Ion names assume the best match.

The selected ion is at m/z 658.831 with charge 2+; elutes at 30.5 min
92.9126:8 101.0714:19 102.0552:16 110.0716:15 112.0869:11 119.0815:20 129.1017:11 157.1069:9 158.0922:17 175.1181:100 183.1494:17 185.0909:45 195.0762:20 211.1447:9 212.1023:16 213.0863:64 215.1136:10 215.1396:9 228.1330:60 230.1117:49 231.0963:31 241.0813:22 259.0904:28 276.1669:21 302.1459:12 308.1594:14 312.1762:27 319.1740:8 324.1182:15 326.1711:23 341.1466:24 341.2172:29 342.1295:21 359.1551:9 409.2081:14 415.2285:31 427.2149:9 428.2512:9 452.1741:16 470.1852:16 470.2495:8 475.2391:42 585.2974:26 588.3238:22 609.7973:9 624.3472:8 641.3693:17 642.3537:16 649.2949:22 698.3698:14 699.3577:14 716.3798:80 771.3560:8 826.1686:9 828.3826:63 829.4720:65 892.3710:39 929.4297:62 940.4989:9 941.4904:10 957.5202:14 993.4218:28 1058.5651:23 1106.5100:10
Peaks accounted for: imm(Q) at 101.0714, a(1) at 102.0552, imm(H) at 110.0716, imm(R-17) at 112.0869, y(1)-18 at 157.1069, y(1)-17 at 158.0922, y(1) at 175.1181, a(2) at 231.0963, b(2)-18 at 241.0813, b(2) at 259.0904, y(2) at 312.1762, internal ETQ-18 at 341.1466, b(3)-18 at 342.1295, internal ETQ at 359.1551, b(4)-18 at 470.1852, y(3) at 475.2391, y(4) at 588.3238, y(5)-17 at 699.3577, y(5) at 716.3798, y(7)-17 at 940.4989, y(7) at 957.5202, y(8) at 1058.5651
Likeliest peptide: EETQIQLYHR
Confidence in the match: very high, 99%
Other possibilities: none
Modified residues: none
Elemental formula: C57H89N17O19
Theoretical neutral mass: 1315.6521 Da
Bonds covered: 7 of 9
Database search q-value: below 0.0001
From protein: histidine kinase (NITMOv2_3002, A0A0K2GFP7)
Protein positions: 312-321
Probable second peptide in the scan: DPLTGGEPM[Oxidation]ETR (2+, m/z 659.80): b(2) at 213.0863, y(2) at 276.1669, b(3) at 326.1711, b(4) at 427.2149, y(5) at 649.2949, y(9) at 993.4218, y(10) at 1106.5100

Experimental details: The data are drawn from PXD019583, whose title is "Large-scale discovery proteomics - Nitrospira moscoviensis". The sample comes from Nitrospira moscoviensis. Experimental condition: run type: fraction series; strain: M-1; genome: NZ_CP011801.1; material: cells; medium: NOB mineral salts medium with nitrite; setting: membrane bioreactor, steady state; extract: soluble protein fraction, high pH reversed-phase fractionated; fraction: high pH fraction 8. Digestion was done with trypsin. Instrument used: Q Exactive.